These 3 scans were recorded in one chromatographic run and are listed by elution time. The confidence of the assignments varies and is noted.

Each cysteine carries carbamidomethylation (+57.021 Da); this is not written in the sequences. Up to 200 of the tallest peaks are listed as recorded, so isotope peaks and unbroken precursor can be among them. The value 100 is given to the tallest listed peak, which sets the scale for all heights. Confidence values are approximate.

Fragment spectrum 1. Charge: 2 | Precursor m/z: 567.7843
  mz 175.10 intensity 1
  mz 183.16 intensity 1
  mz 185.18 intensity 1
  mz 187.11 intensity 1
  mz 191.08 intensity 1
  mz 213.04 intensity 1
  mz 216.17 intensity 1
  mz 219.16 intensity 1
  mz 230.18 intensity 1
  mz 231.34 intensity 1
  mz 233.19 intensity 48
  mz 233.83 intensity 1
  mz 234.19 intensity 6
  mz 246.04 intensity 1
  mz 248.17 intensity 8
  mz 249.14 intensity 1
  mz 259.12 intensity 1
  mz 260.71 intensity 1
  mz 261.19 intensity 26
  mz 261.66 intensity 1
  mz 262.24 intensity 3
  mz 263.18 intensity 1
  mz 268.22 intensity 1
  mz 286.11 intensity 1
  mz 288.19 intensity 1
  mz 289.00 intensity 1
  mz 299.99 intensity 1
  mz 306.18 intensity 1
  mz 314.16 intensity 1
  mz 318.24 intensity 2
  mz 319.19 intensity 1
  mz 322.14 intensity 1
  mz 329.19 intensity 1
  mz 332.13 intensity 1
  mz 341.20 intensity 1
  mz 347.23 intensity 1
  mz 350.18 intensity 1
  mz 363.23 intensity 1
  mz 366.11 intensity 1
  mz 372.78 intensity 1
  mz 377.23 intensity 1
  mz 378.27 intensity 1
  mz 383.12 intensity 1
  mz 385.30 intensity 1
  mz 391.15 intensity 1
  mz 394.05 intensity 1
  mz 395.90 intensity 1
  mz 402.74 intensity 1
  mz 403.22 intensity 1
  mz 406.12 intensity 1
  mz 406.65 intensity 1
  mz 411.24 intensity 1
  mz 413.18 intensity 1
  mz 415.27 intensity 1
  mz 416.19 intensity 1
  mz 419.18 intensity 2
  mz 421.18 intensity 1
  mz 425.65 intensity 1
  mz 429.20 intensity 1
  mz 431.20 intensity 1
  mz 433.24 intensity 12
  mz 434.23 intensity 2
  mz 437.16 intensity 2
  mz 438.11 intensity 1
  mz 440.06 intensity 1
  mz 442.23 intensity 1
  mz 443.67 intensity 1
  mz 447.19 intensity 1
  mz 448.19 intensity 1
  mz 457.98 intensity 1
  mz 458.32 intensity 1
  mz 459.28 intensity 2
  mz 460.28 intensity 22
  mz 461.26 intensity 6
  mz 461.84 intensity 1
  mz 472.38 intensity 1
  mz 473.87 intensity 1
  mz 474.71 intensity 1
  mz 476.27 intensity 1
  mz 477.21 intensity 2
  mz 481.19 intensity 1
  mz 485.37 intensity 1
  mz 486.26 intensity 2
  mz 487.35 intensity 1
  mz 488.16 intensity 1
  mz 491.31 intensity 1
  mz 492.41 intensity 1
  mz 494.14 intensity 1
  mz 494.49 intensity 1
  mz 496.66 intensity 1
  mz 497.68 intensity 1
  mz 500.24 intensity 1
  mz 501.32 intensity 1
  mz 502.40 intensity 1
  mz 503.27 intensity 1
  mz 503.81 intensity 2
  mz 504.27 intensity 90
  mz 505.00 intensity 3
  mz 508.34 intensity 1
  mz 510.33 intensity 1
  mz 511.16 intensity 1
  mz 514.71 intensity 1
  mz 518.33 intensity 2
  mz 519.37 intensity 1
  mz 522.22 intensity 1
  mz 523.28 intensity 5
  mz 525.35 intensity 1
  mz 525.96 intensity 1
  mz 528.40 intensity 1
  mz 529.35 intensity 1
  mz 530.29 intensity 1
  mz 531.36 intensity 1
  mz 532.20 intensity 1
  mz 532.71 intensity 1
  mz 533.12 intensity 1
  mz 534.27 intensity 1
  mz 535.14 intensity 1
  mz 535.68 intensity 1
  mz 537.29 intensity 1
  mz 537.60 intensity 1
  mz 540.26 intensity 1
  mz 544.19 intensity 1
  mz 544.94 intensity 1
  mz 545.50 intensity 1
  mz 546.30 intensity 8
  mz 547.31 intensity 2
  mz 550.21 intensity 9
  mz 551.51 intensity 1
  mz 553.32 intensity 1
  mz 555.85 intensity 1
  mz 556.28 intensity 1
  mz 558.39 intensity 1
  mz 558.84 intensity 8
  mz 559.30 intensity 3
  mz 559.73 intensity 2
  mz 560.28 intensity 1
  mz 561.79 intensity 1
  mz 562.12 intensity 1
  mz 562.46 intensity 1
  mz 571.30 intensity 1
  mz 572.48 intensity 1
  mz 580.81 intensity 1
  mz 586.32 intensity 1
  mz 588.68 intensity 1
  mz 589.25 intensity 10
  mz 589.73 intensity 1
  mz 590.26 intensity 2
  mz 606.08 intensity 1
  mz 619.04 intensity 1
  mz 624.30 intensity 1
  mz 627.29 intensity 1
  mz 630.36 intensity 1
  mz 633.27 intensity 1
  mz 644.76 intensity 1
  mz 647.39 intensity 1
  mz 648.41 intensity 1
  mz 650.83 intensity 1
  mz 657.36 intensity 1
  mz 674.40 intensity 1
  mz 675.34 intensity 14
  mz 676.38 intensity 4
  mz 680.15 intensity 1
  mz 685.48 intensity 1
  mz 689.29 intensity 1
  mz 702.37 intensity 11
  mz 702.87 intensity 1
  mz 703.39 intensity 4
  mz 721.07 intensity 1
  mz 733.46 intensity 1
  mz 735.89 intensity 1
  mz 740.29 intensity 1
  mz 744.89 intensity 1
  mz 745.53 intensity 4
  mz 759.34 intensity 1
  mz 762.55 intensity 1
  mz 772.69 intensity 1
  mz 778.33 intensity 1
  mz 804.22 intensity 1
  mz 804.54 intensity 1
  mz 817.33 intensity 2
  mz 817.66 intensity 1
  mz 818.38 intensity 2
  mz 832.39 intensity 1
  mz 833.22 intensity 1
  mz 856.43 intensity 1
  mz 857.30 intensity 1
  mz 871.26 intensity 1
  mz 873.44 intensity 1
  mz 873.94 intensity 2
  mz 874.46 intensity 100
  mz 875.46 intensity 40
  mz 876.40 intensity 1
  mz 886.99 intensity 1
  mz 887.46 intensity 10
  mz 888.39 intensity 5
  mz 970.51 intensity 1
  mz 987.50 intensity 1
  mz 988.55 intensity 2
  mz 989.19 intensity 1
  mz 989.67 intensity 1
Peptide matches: no confident match

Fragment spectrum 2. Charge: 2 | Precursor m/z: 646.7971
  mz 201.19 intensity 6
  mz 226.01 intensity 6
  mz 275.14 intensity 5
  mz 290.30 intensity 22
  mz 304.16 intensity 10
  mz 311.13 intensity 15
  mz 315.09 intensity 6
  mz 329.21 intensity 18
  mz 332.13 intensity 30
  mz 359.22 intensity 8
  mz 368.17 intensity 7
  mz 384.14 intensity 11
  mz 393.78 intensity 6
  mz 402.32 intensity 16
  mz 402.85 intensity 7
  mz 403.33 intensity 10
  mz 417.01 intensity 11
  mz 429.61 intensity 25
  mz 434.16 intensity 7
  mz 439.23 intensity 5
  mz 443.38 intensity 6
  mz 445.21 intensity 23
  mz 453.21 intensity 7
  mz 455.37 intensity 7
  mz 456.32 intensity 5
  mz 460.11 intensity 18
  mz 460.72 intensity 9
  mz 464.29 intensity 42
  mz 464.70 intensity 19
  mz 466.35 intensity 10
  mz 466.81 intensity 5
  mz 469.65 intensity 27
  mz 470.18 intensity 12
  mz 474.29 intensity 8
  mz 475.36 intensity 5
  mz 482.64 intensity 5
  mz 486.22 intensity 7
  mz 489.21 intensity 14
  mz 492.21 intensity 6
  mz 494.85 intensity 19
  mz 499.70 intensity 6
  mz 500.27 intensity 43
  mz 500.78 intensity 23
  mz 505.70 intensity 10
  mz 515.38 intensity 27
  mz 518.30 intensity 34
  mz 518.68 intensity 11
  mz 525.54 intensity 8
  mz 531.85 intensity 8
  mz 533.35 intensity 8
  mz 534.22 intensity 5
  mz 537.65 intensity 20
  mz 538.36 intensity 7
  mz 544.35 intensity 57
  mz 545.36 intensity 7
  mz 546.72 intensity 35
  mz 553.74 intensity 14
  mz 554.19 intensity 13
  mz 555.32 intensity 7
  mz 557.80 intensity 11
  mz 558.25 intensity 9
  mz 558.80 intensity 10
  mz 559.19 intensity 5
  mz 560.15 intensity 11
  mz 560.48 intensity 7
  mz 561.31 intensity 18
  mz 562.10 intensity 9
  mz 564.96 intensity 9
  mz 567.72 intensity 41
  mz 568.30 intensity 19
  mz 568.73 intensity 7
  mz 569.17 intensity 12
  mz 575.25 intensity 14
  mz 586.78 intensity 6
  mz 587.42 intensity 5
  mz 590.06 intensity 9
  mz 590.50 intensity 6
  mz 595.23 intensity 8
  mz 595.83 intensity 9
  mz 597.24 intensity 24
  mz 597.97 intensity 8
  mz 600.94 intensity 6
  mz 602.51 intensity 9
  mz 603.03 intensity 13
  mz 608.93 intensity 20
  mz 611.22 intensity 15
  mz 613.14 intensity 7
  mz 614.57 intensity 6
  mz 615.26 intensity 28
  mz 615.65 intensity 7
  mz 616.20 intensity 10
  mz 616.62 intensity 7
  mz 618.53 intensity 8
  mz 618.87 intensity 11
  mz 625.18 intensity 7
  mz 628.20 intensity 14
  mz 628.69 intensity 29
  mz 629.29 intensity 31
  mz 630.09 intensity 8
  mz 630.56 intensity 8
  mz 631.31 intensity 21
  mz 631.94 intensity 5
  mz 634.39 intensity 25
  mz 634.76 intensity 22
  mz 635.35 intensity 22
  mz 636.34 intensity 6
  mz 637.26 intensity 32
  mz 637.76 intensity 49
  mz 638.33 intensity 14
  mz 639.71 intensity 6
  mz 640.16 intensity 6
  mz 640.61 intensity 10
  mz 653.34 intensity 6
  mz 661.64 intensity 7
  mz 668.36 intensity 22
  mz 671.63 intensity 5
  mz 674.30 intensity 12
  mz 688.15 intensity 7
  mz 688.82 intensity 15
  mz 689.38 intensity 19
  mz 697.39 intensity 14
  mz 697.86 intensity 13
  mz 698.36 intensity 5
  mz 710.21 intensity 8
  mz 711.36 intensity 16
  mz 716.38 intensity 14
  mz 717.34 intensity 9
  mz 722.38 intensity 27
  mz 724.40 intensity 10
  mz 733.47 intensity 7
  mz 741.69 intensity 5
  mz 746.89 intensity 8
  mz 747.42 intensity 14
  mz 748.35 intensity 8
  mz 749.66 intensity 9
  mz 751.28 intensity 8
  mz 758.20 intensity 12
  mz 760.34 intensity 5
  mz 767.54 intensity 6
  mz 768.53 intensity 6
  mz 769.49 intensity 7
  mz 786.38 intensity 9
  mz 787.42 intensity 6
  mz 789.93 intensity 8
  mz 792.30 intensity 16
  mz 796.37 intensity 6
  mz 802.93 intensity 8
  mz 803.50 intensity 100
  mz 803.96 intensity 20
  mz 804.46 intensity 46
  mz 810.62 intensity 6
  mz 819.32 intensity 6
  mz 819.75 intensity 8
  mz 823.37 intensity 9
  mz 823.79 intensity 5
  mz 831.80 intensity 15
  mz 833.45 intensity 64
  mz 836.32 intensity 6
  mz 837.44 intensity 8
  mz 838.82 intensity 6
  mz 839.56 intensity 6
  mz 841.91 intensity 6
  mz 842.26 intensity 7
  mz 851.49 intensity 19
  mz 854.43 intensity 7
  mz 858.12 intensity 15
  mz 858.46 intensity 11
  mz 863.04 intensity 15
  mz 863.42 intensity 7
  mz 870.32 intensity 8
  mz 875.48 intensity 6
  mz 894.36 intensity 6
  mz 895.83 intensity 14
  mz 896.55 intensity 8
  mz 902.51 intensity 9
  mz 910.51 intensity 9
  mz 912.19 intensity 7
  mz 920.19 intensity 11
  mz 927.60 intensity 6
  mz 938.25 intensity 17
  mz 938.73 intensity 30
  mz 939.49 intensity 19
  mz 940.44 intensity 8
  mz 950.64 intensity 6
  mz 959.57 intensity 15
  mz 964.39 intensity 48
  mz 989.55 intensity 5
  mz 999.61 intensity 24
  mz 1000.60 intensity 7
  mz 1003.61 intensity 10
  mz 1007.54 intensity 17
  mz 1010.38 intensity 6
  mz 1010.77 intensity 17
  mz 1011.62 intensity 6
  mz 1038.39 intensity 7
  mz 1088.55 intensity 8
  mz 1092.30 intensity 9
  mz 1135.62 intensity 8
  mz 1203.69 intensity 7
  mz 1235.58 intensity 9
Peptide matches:
- VTQMWEDIDR [probable]
Fragment assignments:
201.19	b2
290.30	y2
311.13	b3-H2O
329.21	b3
460.11	b4
518.30	y4
546.72	y8^2
637.76	p-H2O^2
833.45	y6
964.39	y7
1003.61	b8

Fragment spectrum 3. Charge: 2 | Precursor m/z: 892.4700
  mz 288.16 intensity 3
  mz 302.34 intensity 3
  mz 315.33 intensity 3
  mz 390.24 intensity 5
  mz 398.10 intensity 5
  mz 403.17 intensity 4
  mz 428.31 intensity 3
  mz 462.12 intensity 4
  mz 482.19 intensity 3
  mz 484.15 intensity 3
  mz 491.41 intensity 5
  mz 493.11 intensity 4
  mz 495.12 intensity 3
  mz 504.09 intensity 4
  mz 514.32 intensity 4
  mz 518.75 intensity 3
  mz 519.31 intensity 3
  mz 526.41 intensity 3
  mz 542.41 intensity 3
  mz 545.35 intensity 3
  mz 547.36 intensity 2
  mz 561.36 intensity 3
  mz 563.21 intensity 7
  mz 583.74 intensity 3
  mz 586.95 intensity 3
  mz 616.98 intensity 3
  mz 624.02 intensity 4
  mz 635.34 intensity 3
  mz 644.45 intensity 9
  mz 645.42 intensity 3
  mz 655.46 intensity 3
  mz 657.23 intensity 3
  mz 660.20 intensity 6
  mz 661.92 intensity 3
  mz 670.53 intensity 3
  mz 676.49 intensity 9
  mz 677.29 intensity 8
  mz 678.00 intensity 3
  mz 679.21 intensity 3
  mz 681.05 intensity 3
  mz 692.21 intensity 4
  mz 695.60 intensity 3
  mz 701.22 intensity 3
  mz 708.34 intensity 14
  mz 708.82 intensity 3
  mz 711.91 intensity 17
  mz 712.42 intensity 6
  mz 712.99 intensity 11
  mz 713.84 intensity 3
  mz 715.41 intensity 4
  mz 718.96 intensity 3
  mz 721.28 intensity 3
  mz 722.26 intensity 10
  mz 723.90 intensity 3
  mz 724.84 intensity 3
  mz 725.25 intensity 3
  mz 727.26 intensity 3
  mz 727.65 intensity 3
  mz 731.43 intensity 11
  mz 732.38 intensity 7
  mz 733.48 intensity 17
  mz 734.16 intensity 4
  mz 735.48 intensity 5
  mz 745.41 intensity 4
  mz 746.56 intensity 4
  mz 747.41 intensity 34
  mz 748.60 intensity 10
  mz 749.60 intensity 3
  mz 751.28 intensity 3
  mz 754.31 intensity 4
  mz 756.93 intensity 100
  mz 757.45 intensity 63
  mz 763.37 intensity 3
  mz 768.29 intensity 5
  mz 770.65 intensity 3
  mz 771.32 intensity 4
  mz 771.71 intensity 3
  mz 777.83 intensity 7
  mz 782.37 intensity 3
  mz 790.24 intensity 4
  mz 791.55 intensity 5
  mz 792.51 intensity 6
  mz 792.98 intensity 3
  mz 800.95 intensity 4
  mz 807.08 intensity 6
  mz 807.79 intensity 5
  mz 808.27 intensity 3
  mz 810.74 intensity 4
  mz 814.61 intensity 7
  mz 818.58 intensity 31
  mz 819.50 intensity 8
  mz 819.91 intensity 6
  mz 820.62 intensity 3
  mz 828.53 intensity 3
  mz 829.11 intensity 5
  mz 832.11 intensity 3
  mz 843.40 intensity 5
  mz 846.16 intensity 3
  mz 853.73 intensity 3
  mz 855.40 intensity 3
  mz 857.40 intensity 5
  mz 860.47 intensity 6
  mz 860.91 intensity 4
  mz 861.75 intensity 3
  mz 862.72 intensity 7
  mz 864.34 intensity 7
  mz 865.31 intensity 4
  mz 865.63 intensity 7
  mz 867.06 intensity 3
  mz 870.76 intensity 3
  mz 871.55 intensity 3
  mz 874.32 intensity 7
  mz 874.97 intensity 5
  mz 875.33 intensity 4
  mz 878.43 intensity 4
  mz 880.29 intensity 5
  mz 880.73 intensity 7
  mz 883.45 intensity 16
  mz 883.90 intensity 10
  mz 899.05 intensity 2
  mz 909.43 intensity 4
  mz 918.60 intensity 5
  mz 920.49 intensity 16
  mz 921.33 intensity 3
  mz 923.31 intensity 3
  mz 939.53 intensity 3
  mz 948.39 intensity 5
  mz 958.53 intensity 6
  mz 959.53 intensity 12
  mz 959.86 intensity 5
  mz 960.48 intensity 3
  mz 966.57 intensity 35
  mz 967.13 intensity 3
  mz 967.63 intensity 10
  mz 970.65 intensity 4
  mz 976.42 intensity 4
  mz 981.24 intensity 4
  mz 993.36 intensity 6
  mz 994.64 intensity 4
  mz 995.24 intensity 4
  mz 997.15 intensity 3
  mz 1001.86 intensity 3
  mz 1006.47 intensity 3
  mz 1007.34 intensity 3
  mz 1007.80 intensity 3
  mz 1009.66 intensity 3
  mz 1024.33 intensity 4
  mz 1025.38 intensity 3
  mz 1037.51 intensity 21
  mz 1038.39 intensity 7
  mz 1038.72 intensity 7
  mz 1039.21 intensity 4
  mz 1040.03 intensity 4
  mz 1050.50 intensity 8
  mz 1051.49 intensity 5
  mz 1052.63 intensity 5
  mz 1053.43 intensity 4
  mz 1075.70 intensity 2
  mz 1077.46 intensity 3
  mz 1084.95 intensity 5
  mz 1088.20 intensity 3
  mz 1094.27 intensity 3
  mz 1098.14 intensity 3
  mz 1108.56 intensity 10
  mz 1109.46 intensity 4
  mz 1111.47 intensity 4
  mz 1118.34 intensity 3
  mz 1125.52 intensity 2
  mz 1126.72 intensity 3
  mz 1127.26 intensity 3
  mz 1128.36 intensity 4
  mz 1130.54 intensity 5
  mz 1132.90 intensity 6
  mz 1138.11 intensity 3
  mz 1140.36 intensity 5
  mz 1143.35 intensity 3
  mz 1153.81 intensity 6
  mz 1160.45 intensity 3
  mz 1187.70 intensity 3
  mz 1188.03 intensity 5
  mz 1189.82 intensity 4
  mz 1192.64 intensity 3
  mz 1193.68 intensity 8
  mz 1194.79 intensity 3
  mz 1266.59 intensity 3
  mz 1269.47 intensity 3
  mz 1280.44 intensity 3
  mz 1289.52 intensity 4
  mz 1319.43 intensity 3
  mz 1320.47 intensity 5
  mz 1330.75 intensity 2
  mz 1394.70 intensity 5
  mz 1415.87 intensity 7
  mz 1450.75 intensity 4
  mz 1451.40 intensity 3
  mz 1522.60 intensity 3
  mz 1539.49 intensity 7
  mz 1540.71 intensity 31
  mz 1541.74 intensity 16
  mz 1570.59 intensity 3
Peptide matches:
- VGDPPPLAAPSFM(+15.99)SILR [probable]
Fragment assignments:
288.16	y2
545.35	b6-H2O
635.34	y5
676.49	b7
708.34	y13^2
747.41	b8
748.60	b8+i
756.93	y14^2
782.37	y6
818.58	b9
819.50	b9+i
883.45	p-H2O^2
966.57	y8
1037.51	y9
1038.39	y9+i
1108.56	y10
1109.46	y10+i
1415.87	y13

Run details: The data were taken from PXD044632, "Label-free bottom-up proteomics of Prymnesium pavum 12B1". The sample is from Prymnesium parvum. Bottom-up label-free proteomics of the haptophyte alga Prymnesium parvum strain 12B1, aimed at finding tryptic peptides that confirm expression of the putative giant PKZILLA polyketide synthase proteins. One cell pellet was digested and injected three times as technical replicates. Experimental condition: strain: 12B1; material: lyophilized cell pellet; extract: tryptic peptides (urea/SDS lysate). Peptides were produced with trypsin as the protease. Instrument: Orbitrap Fusion, CID. Fragment masses are of low resolution, good to about 0.5 m/z.